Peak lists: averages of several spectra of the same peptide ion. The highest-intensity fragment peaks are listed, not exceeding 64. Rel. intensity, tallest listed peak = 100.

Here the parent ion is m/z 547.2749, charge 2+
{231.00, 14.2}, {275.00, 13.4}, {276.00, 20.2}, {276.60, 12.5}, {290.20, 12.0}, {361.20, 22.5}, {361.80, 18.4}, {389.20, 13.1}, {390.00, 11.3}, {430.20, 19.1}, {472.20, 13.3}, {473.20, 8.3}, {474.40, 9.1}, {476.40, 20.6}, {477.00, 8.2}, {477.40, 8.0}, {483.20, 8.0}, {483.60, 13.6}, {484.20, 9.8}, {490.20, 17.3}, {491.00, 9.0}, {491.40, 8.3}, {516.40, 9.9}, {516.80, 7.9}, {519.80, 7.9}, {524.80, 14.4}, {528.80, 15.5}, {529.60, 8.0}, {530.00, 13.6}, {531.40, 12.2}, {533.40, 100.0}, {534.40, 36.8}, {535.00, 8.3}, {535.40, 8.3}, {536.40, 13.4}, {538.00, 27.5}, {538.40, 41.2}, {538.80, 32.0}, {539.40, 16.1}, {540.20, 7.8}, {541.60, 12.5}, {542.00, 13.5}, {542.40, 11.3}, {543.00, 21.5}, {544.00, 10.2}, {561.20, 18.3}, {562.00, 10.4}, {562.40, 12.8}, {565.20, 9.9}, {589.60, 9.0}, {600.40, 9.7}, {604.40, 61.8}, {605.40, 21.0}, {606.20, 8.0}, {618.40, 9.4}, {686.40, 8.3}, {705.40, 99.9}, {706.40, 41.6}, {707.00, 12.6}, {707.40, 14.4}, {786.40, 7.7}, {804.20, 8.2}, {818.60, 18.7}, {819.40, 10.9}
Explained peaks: y2 (290.20) | b4 (389.20) | y3 (476.40) | b5 (490.20) | y4 (533.40) | y4 13C (534.40) | p-H2O++ (538.40) | b7-H2O (600.40) | y5 (604.40) | y5 13C (605.40) | b7 (618.40) | y6 (705.40) | y6 13C (706.40) | b8-H2O (786.40) | y7 (818.60) | y7 13C (819.40)
What it could be:
1) AGFITAGWDR [very high]
PTMs: none
Molecular formula: C50H72N14O14
Calculated mass: 1092.5352 Da
Cleavages seen: 6 of 9
Residues the ladder does not order: A1-F3, D9-R10

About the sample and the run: Species: Danio rerio. Ion dissociation was performed by CID. Fragment tolerance: 0.5 m/z.